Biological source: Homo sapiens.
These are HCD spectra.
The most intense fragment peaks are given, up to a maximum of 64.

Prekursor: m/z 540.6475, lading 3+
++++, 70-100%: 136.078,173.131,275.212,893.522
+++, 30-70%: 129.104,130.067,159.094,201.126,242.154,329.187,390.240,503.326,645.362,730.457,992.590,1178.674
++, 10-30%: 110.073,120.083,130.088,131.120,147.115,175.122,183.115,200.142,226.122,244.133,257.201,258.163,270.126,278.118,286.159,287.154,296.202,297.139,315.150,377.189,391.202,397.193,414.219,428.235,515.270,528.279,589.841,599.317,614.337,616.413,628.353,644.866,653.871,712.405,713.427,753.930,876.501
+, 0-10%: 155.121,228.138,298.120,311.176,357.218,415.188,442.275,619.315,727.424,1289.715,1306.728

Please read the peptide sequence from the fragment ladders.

The precursor's neutral mass is 1618.921 Da, given m/z 540.6475 and charge 3+.

y ladder from the C-terminus, baseline water + proton = 19.018:
y1 147.115: +128.097 = K
y2 275.212: +128.097 = K
y3 390.240: +115.028 = D
y4 503.326: +113.086 = L/I
y5 616.413: +113.087 = L/I
y6 730.457: +114.044 = N
y7 893.522: +163.065 = Y
y8 992.590: +99.068 = V
y9 1178.674: +186.084 = W
y10 1306.728: +128.054 = Q
From the last y ion to the intact peptide (MH+): 313.20 = an unread stretch

The b series is read from the N-terminus and starts from a proton (1.007):
b2 201.126: +200.119 = a gap, perhaps L/I + S, or T + V
b4 442.275: +241.149 = a gap, perhaps L/I + Q
b5 628.353: +186.078 = W
b6 727.424: +99.071 = V

Given the precursor mass, the b ion at 201.126 and the y ion at 1306.728 break bonds that are 113.08 apart: L/I

Result: [gap 200.119]LQWVYNLLDKK, incomplete where a mass is shown. Any L could be I.

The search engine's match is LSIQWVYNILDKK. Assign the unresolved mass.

Gap 200.119 -> LS (200.116)
The peptide's calculated mass is 1618.908 Da.

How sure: 99%
Assigned peaks:
mz,ion
173.131,a2
893.522,y7
136.078,imm Y
275.212,y2
201.126,b2
503.326,y4
1178.674,y9
730.457,y6
992.590,y8
129.104,y1-H2O
242.154,internal-IQ
329.187,internal-SIQ
645.362,y10-NH3^2
390.240,y3
159.094,imm W
278.118,internal-YN
644.866,y10-H2O^2
258.163,internal-WV-CO
616.413,y5
147.115,y1
287.154,internal-QW-CO
315.150,internal-QW
428.235,internal-IQW
244.133,internal-DK
876.501,y7-NH3
391.202,internal-YNI
713.427,y6-NH3
515.270,internal-SIQW
296.202,b3-H2O
753.930,y12^2
589.841,y9^2
286.159,internal-WV
628.353,b5
653.871,y10^2
257.201,y2-H2O
200.142,internal-NI-CO
414.219,internal-QWV
183.115,b2-H2O
130.088,y1-NH3
377.189,internal-VYN
228.138,internal-NI
727.424,b6
442.275,b4
357.218,y6-NH3^2
311.176,internal-SIQ-H2O
1306.728,y10
1289.715,y10-NH3